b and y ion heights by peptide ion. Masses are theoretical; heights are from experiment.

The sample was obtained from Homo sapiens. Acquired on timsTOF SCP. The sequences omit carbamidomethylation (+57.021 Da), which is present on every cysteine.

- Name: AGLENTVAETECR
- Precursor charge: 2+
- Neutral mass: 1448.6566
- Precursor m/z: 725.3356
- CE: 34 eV
m/z (Th)	Height	label
242.150	0.42	b3
335.150	0.58	y2
371.193	0.30	b4
464.192	0.65	y3
485.235	0.33	b5
565.240	0.49	y4
586.283	0.44	b6
685.352	0.35	b7
694.282	0.47	y5
756.389	0.49	b8
765.320	0.67	y6
864.388	0.85	y7
885.431	1.00	b9
965.436	0.57	y8
986.479	0.29	b10
1079.479	0.42	y9
1115.521	0.11	b11
1208.521	0.33	y10
//

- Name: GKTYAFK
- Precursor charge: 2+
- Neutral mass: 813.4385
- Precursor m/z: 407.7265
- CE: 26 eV
m/z (Th)	Height	label
287.171	0.52	b3
294.181	0.53	y2
365.218	0.47	y3
450.235	0.66	b4
521.272	0.41	b5
528.282	0.30	y4
629.329	1.00	y5
//

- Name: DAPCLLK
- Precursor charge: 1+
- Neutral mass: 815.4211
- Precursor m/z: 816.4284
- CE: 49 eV
m/z (Th)	Height	label
260.197	0.52	y2
284.124	1.00	b3
444.155	0.66	b4
533.312	0.60	y4
557.239	0.50	b5
630.364	0.67	y5
701.401	0.08	y6
//

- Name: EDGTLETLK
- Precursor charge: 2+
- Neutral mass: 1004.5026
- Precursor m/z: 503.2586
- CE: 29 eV
m/z (Th)	Height	label
260.197	1.00	y2
361.245	0.75	y3
403.146	0.67	b4
490.287	0.94	y4
603.371	0.54	y5
761.440	0.65	y7
//

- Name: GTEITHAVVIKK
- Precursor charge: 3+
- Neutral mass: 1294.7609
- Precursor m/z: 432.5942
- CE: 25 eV
m/z (Th)	Height	label
275.208	0.47	y2
388.292	0.47	y3
448.290	0.63	y8(2+)
487.360	0.78	y4
504.832	0.88	y9(2+)
569.353	1.00	y10(2+)
586.429	0.85	y5
619.877	0.94	y11(2+)
657.466	0.52	y6
794.525	0.37	y7
895.572	0.28	y8
//

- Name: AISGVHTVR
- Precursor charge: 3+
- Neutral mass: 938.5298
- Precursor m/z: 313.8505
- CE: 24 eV
m/z (Th)	Height	label
256.651	0.23	y4(2+)
274.187	0.18	y2
334.696	0.20	y6(2+)
375.235	0.64	y3
378.212	0.40	y7(2+)
512.294	1.00	y4
611.362	0.21	y5
668.384	0.12	y6
755.416	0.15	y7
765.425	0.12	b8
//

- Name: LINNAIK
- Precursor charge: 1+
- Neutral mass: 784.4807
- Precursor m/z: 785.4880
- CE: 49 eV
m/z (Th)	Height	label
227.175	0.36	b2
260.197	0.49	y2
331.234	0.37	y3
341.218	0.18	b3
445.277	0.49	y4
455.261	0.94	b4
526.298	1.00	b5
559.320	0.96	y5
639.382	0.41	b6
672.404	0.54	y6
//

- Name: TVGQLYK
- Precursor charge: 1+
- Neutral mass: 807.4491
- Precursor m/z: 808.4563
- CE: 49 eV
m/z (Th)	Height	label
310.176	0.61	y2
386.203	0.67	b4
423.260	0.72	y3
499.287	0.67	b5
551.319	0.54	y4
608.340	1.00	y5
662.351	0.50	b6
707.409	0.66	y6
//

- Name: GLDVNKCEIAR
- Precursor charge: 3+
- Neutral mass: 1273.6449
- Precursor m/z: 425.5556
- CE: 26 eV
m/z (Th)	Height	label
246.156	0.40	y2
286.140	0.31	b3
359.240	0.46	y3
385.208	0.73	b4
388.708	0.60	y6(2+)
445.729	0.82	y7(2+)
488.283	0.71	y4
495.263	0.57	y8(2+)
552.777	1.00	y9(2+)
627.346	0.36	b6
648.313	0.87	y5
776.408	0.26	y6
890.451	0.25	y7
//